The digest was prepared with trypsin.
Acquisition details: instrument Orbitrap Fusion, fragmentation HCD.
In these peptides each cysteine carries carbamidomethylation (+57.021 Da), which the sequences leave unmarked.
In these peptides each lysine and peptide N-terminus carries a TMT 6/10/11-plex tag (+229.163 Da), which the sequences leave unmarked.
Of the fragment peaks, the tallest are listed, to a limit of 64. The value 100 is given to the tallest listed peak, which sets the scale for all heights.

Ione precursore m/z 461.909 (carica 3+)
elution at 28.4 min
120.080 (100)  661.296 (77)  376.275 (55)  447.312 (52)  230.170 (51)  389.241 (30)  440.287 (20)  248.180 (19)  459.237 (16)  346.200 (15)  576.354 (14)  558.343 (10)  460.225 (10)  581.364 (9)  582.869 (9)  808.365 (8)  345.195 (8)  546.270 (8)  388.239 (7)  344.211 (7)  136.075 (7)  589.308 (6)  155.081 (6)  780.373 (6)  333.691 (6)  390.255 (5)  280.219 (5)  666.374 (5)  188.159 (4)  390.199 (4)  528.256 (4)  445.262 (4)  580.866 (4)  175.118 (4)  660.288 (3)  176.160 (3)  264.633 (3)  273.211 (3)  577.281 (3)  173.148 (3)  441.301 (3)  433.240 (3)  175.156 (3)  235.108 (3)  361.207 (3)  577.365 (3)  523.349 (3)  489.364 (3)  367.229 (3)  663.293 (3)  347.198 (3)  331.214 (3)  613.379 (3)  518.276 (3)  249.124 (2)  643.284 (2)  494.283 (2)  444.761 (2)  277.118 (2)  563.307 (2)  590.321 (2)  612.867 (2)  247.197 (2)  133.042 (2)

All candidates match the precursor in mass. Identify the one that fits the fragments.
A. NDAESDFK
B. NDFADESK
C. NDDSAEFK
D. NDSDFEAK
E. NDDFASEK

Answer D: NDSDFEAK. In terms of matched b and y ions, the counts are 4 for A, 3 for B, 5 for C, 8 for D and 3 for E.

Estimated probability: 0.99
Ion assignments:
120.080  immonium F
230.170  cleaved tag
249.124  int(FE-CO)
277.118  int(FE)
344.211  b1
376.275  y1
447.312  y2
459.237  b2
518.276  a3
528.256  b3-H2O
546.270  b3
558.343  y3-H2O
576.354  y3
643.284  b4-H2O
661.296  b4
780.373  a5
808.365  b5